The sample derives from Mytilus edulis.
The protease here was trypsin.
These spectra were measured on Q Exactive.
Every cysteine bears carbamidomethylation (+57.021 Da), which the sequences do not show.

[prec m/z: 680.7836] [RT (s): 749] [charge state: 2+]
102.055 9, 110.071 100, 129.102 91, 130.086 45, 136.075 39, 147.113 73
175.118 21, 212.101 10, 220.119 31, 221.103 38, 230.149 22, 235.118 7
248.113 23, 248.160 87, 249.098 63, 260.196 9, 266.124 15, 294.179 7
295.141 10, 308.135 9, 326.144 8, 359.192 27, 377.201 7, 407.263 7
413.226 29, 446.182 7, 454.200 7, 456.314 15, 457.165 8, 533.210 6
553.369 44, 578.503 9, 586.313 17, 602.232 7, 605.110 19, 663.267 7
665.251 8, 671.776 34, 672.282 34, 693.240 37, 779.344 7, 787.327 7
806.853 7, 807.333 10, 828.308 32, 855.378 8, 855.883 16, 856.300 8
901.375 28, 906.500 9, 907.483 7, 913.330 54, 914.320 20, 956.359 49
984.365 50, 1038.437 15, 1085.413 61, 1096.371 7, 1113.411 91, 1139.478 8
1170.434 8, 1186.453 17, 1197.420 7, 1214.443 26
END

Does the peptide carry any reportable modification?
No reportable modification.

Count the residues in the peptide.
11 residues in total.

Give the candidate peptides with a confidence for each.
RCESCYGAETK, probability 99%

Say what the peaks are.
129.102: y1-H2O | 1113.411: b9 | 248.160: y2 | 147.113: y1 | 1085.413: a9 | 913.330: b7 | 984.365: b8 | 130.086: y1-NH3 | 136.075: imm(Y) | 693.240: b5 | 672.282: parent-NH3++ | 671.776: parent-H2O++ | 828.308: a6 | 359.192: y3-H2O | 1214.443: b10 | 230.149: y2-H2O | 1186.453: y10-H2O | 102.055: imm(E) | 665.251: a5 | 856.300: b6 | 457.165: b7++ | 446.182: b3 | 377.201: y3 | 1096.371: b9-NH3 | 1197.420: b10-NH3 | 533.210: b4